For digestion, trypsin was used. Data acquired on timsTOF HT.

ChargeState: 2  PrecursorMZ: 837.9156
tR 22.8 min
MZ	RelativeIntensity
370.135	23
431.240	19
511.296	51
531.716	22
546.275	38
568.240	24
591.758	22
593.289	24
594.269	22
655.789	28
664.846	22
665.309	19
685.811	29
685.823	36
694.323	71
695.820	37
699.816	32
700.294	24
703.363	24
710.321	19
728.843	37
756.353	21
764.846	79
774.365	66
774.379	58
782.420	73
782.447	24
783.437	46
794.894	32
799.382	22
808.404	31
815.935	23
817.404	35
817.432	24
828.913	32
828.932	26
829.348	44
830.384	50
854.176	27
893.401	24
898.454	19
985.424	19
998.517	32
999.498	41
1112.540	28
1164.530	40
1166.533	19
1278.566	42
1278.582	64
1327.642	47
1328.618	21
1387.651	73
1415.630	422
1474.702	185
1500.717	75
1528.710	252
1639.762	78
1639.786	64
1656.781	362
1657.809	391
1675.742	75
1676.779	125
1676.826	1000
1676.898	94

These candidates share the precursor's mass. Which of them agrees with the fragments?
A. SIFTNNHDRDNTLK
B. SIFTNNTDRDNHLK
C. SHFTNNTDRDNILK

Chosen: B (SIFTNNTDRDNHLK).

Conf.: high, 99%
Peaks accounted for:
511.296  y4
782.420  y6
998.517  y8
1112.540  y9
1327.642  y11
1474.702  y12
893.401  b8
1164.530  b10
1278.566  b11
1415.630  b12
1528.710  b13
764.846  b13++
728.843  y12-H2O++
699.816  b12-NH3++
756.353  b13-NH3++
1500.717  a13
828.913  precursor-H2O++